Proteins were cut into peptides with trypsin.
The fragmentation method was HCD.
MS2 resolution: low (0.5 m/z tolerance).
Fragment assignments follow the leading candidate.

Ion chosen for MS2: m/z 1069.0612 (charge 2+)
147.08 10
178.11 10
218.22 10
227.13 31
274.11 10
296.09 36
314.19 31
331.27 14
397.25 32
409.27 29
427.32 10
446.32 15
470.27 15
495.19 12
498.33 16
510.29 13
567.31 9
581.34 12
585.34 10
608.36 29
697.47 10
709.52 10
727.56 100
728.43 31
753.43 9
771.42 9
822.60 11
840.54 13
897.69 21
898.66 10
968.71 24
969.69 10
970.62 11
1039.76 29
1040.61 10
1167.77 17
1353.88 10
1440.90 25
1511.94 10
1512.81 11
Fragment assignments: none made
Proposed peptide: none found
Precursor neutral mass: 2136.108 Da